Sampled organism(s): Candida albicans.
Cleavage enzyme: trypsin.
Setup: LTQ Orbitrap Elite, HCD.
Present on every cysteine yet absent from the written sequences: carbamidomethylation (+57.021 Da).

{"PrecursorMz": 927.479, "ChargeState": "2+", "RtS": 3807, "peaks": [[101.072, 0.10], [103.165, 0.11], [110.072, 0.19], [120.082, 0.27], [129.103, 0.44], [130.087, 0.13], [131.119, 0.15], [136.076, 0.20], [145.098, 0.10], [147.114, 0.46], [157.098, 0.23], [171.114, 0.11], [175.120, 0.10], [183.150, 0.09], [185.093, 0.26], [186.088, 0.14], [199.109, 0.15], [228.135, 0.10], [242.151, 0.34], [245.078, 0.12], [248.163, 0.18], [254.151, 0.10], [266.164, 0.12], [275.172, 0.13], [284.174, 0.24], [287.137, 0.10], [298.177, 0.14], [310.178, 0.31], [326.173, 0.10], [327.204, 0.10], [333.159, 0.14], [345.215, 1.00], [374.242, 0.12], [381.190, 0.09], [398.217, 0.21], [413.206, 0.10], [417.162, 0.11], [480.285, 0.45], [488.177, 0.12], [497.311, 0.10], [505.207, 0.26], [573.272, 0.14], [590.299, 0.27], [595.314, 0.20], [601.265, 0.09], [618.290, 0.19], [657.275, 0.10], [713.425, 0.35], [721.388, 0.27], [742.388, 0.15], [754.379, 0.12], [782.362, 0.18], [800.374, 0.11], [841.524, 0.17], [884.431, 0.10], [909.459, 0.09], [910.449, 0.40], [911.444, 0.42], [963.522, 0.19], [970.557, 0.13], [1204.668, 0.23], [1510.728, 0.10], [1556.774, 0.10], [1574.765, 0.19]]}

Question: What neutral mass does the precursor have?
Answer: The expression (m/z − 1.00728) × 2 evaluates to 1852.943 Da.

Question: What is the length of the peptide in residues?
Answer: The peptide has 17 residues.

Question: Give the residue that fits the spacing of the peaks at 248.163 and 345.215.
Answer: That is a gap of 97.052, so it matches proline (P) (residue mass 97.053).

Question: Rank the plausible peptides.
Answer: SPIDEDNLEKPGTIPTK
ID confidence: secure, 99%

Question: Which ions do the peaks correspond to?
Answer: y1-18 129.10; y1-17 130.09; y1 147.11; a2 157.10; b2 185.09; y2 248.16; b3 298.18; int PID 326.17; y3-18 327.20; y3 345.22; b4 413.21; b6 657.28; y7 713.43; y13^2 721.39; y8 841.52; y9 970.56; y14 1556.77